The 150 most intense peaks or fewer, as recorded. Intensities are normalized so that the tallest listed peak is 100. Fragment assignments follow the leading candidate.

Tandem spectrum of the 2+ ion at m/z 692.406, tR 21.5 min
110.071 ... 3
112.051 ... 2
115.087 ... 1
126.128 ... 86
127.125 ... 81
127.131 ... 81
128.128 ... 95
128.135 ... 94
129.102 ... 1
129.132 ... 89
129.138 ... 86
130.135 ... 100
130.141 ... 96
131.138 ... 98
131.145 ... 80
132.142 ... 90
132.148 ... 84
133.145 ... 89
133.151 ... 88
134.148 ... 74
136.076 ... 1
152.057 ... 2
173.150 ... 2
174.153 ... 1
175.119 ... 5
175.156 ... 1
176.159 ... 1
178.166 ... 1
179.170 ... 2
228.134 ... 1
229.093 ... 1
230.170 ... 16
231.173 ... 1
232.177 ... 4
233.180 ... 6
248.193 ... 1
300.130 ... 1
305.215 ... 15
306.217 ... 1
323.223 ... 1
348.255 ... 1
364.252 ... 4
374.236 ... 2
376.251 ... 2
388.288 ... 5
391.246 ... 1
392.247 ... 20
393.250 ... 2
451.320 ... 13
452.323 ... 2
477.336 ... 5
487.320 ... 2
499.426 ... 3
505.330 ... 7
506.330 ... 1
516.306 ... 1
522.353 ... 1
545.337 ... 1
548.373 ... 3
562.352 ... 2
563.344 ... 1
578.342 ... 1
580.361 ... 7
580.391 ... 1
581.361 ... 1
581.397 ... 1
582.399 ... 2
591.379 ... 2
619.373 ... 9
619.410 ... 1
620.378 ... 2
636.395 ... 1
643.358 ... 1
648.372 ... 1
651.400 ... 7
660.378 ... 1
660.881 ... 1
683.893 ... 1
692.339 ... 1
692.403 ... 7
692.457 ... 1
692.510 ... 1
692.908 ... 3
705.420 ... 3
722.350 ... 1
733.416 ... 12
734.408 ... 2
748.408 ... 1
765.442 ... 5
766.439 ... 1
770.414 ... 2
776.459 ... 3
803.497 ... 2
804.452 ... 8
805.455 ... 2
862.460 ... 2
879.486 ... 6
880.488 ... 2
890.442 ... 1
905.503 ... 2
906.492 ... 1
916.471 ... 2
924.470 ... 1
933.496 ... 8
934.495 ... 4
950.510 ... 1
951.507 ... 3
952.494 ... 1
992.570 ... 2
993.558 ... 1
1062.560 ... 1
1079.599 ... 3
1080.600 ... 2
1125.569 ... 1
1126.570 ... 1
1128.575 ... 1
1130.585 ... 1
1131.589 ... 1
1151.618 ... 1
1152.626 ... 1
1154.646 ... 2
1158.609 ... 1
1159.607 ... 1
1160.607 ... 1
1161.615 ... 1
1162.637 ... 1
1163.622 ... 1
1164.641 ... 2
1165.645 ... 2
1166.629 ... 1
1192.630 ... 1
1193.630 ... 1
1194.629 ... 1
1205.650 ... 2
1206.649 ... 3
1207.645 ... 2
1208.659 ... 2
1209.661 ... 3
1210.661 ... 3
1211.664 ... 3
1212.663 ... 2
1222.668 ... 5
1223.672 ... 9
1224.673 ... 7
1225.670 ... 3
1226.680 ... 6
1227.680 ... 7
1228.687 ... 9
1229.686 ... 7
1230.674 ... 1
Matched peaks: 451.32 (y1 +K[TMTpro]); 580.36 (y2 +E); 651.40 (y3 +A); 765.44 (y4 +N); 879.49 (y5 +N); 992.57 (y6 +I); 392.25 (b1 +[TMTpro]-S); 505.33 (b2 +I); 619.37 (b3 +N); 733.42 (b4 +N); 804.45 (b5 +A); 933.50 (b6 +E); 562.35 (y2-H2O); 862.46 (y5-NH3); 487.32 (b2-H2O); 916.47 (b6-NH3); 364.25 (a1); 477.34 (a2); 591.38 (a3); 705.42 (a4); 776.46 (a5); 905.50 (a6); 683.89 (parent-NH3++); 692.40 (parent++); 300.13 (NNA internal); 305.22 (cleaved tag); 126.13 (tag reporter); 127.13 (tag reporter); 127.13 (tag reporter); 128.13 (tag reporter); 128.14 (tag reporter); 129.13 (tag reporter); 129.14 (tag reporter); 130.14 (tag reporter); 130.14 (tag reporter); 131.14 (tag reporter); 131.15 (tag reporter); 132.14 (tag reporter); 132.15 (tag reporter); 133.15 (tag reporter); 133.15 (tag reporter); 134.15 (tag reporter); 306.22 (cleaved tag isotope); 393.25 (b1 isotope); 452.32 (y1 isotope); 506.33 (b2 isotope); 581.36 (y2 isotope); 620.38 (b3 isotope); 692.91 (parent++ isotope); 805.46 (b5 isotope); 880.49 (y5 isotope); 934.50 (b6 isotope)
Call: [TMTpro]-SINNAEK[TMTpro] (confidence 99%)
Modified residues: a TMTpro tag on the N-terminus and a TMTpro tag on K7
Explained intensity: 88%
Cleavages seen: 6 of 6
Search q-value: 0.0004

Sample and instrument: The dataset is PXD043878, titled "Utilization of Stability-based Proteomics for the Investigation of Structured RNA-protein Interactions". Derived from Homo sapiens. Sample details: strain: LNCaP; material: nuclear lysate. Digest: trypsin. Fragment spectra were generated by HCD and measured on Orbitrap Exploris 480.